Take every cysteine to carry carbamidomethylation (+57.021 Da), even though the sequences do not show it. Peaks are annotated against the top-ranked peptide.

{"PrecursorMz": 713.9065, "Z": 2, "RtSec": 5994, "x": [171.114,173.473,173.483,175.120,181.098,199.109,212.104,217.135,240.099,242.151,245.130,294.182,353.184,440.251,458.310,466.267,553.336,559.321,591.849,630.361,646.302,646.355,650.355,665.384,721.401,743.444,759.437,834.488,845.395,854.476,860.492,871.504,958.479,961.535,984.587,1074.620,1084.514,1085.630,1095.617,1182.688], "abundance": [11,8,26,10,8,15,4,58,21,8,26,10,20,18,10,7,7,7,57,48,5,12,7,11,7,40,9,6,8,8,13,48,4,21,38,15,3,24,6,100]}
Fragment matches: {"y1+": 175.120, "y4+": 458.310, "y6+": 630.361, "y7+": 743.444, "y8+": 871.504, "y9+": 984.587, "y10+": 1085.630, "y11+": 1182.688, "y11++": 591.849, "y12++": 665.384, "b2+": 245.130, "b8+": 854.476, "a2+": 217.135, "int. IG": 171.114, "int. PT-H2O": 181.098, "int. PT": 199.109, "int. LQ": 242.151, "int. PTLQ": 440.251, "int. PTLQI": 553.336}
Sequence: PFPTLQIGDLVAR (confident)
Modifications: none | Chemical formula: C66H107N17O18 | Error: +0.3 ppm | Cleavages seen: 10 of 12 | Order not shown by the fragments: L10-A12

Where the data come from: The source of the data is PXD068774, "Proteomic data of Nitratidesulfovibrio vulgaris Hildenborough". Species sampled: Nitratidesulfovibrio vulgaris str. Hildenborough. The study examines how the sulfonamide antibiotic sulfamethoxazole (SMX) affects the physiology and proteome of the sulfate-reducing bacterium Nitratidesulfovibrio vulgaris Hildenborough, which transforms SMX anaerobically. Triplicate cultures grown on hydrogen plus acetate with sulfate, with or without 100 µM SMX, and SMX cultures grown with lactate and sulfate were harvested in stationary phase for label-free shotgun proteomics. The proteins were cleaved with trypsin. Spectra from Orbitrap Fusion, fragmentation method HCD.